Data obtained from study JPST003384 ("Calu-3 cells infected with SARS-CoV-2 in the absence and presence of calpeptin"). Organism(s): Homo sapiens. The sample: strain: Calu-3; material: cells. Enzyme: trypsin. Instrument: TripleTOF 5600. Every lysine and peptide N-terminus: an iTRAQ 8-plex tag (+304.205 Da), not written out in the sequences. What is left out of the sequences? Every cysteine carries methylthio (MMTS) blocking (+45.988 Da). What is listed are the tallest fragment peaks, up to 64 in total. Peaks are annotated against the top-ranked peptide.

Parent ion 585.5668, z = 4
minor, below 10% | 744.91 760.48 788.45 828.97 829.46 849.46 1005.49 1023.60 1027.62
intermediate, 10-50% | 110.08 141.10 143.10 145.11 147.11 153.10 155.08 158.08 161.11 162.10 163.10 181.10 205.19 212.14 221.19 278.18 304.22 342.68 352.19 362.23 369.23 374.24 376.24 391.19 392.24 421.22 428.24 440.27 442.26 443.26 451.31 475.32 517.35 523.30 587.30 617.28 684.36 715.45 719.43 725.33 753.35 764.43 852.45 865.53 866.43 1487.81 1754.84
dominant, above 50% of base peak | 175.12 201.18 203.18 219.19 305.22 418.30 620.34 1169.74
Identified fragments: 175.12 (y1); 369.23 (y3); 587.30 (y5); 684.36 (y6); 342.68 (y6(2+)); 852.45 (y8); 418.30 (b1); 1027.62 (b7); 1487.81 (b12); 352.19 (y3-17); 523.30 (y5-64); 788.45 (y8-64); 725.33 (y15-17(2+)); 305.22 (tag ion)
Peptide: IVAERPGTNSTGPAPM(ox)APPR 90%
Mods: oxidation on M16 | Molecular formula: C93[13C]7H167N30[15N]O31S | Calculated mass: 2338.2370 Da | Backbone bonds with an ion: 7 of 19 | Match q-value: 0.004 | Protein: Transcription intermediary factor 1-beta (TRIM28, Q13263) | Residues: 408-427 | Organism: Homo sapiens | Observed mass: 2338.238 Da | Residues the ladder does not order: V2-G7, T8-G12, P13-A14, M16-A17